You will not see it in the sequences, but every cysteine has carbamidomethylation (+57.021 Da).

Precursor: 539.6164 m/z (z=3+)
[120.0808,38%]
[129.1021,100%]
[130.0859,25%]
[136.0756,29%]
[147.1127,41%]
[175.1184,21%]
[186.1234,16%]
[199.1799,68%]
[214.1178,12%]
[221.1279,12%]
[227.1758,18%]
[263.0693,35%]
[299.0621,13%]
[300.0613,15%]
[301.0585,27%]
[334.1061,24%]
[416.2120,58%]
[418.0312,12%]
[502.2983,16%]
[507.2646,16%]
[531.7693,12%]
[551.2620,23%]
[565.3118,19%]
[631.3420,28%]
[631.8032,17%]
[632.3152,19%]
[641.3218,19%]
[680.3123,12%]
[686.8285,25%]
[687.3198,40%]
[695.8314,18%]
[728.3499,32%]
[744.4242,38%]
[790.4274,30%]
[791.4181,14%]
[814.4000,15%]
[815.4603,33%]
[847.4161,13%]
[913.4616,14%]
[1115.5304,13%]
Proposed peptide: IIQFSDGKSPQPGDK (0.99)
Modifications: none
Chemical formula: C71H113N19O24
Theoretical neutral mass: 1615.8206 Da
Mass error: +4.2 ppm
Matched intensity: 54%
Cleavages seen: 8 of 14
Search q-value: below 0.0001
Protein's organism: Nasonia vitripennis
Neutral mass: 1615.827 Da
Peak assignments: 120.0808 imm F | 129.1021 y1-H2O | 130.0859 y1-NH3 | 147.1127 y1 | 186.1234 internal GK | 199.1799 a2 | 227.1758 b2 | 416.2120 y4 | 502.2983 b4 | 631.8032 y12++ | 641.3218 y6 | 686.8285 y13-H2O++ | 687.3198 y13-NH3++ | 695.8314 y13++ | 728.3499 y7 | 913.4616 y9 | 1115.5304 y11

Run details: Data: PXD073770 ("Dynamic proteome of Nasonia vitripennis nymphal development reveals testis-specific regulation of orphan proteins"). Species of origin: Nasonia vitripennis. Proteomic profiling of heads, legs and testes of Nasonia vitripennis males across four successive pupal stages (white, red-eyed white, bicolor, black nymph), with a focus on testis differentiation. Each tissue and stage was sampled as three independent pools of 64 wasps. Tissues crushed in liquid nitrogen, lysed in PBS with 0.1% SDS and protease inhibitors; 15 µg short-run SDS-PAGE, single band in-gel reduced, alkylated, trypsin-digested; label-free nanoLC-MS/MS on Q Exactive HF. The protein sample was treated with trypsin for digestion. Instrument used: Q Exactive HF.